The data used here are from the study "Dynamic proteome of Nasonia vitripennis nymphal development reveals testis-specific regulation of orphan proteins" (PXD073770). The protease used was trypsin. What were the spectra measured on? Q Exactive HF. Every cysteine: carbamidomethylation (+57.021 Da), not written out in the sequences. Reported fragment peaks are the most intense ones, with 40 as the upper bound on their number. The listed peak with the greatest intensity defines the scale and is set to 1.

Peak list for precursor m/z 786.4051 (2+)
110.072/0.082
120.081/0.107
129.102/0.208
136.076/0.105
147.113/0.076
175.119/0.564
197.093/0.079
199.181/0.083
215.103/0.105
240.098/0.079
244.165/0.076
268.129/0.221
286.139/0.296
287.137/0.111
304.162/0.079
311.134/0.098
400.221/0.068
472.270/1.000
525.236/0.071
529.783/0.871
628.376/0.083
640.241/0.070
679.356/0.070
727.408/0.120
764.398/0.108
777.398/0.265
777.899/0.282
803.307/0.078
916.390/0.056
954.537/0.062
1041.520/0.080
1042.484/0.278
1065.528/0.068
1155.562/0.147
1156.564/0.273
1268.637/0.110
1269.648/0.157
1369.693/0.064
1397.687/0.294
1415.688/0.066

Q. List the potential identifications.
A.
- [Acetyl]-ATAIDDRQELLER [confident]

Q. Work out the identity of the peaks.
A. 175.119 (y1 +R) | 304.162 (y2 +E) | 472.270 (y7^2) | 529.783 (y8^2 +D) | 679.356 (y11^2 +AID) | 215.103 (b2 +[Acetyl]-AT) | 286.139 (b3 +A) | 1042.484 (b9) | 1155.562 (b10 +L) | 1268.637 (b11 +L) | 1397.687 (b12 +E) | 287.137 (y2-NH3) | 400.221 (y3-NH3) | 1156.564 (y9-NH3) | 1269.648 (y10-NH3) | 197.093 (b2-H2O) | 268.129 (b3-H2O) | 1369.693 (a12) | 777.398 (p-H2O^2) | 777.899 (p-NH3^2)

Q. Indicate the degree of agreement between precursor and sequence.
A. Calc. m/z 786.4048, error +0.3 ppm.

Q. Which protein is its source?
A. Plastin-2 (A0A7M7H9A6), residues 2 to 14.

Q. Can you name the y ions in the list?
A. y1, y2, y7, y8 and y11.